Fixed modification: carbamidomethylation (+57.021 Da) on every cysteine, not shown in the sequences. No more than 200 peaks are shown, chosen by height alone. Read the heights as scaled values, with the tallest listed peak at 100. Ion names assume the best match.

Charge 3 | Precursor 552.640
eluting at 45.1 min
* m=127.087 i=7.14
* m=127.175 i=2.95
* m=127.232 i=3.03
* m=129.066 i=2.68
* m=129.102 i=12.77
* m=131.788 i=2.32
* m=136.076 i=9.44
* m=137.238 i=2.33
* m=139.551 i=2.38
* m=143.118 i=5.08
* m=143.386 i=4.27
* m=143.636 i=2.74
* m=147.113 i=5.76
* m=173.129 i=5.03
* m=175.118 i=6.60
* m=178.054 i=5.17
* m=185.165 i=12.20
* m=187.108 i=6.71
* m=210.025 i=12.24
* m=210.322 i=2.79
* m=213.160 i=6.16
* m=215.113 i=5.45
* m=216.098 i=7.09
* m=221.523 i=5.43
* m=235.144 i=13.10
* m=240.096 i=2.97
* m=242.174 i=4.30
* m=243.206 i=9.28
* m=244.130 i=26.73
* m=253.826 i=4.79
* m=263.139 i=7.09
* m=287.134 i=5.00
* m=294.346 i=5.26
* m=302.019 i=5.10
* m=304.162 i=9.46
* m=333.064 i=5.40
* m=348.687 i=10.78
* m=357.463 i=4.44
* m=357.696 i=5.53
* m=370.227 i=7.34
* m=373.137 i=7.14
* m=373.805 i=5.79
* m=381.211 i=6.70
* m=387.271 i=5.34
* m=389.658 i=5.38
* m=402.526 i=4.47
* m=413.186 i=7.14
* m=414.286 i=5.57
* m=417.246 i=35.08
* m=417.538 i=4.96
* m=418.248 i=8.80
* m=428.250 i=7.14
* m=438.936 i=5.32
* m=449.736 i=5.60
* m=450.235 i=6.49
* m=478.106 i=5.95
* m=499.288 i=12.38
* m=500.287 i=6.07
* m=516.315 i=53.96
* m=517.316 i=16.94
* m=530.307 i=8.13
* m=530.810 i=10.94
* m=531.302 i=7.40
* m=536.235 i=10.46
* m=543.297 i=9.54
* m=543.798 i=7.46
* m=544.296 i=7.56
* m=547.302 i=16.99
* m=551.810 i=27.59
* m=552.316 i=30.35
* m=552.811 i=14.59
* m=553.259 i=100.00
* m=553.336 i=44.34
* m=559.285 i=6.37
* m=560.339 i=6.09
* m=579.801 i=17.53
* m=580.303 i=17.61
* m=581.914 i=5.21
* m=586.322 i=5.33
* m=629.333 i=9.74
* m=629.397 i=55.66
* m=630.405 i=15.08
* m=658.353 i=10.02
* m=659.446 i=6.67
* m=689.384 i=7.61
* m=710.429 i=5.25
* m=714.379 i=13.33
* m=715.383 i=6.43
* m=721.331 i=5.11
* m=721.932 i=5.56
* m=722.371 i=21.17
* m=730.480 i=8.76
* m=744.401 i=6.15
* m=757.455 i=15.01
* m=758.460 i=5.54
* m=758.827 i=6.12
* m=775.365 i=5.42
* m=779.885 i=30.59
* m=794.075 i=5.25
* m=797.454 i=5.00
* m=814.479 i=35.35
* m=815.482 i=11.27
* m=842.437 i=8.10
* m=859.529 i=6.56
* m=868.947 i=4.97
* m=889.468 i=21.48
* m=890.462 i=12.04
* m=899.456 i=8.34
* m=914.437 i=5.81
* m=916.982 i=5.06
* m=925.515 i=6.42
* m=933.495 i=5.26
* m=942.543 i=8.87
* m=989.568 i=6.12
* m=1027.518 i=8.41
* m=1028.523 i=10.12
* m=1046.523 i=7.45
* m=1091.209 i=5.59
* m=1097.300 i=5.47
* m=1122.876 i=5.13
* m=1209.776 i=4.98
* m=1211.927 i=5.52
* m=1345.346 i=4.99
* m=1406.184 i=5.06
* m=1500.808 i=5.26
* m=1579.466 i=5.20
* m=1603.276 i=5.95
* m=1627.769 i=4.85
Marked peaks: 175.118 = y(1), 304.162 = y(2), 417.246 = y(3), 516.315 = y(4), 629.397 = y(5), 757.455 = y(6), 814.479 = y(7), 942.543 = y(8), 428.250 = b(4), 499.288 = b(5), 586.322 = b(6), 714.379 = b(7), 357.696 = b(7) 2+, 842.437 = b(8), 899.456 = b(9), 450.235 = b(9) 2+, 1027.518 = b(10), 287.134 = y(2)-NH3, 370.227 = y(6)-H2O 2+, 797.454 = y(7)-NH3, 925.515 = y(8)-NH3, 348.687 = b(7)-H2O 2+, 418.248 = y(3) isotope, 500.287 = b(5) isotope, 517.316 = y(4) isotope, 630.405 = y(5) isotope, 715.383 = b(7) isotope, 758.460 = y(6) isotope, 815.482 = y(7) isotope, 1028.523 = b(10) isotope
Ranking: {"KIGEASQQGQLVIER": 0.99}
Protein match: ATP synthase subunit b (atpF, Q3ZZU1); Residues: 71-85; Organism: Dehalococcoides mccartyi; Observed mass: 1654.898 Da; Stretches of unproven order: K1-E4

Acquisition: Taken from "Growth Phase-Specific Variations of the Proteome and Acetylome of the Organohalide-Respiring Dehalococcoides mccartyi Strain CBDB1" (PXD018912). Sample from Dehalococcoides mccartyi CBDB1. Urea lysis with freeze/thaw and sonication, DTT/IAA, trypsin digestion, C18 desalting; acetyl-lysine peptides enriched with PTMScan antibody beads; nanoLC C18 100 min gradient, Orbitrap Fusion or Q Exactive HF, HCD data-dependent acquisition. Experimental condition: strain: CBDB1; material: cells; medium: carbonate-buffered synthetic medium with acetate, hydrogen and 1,2,3-trichlorobenzene. The proteins had been digested by trypsin.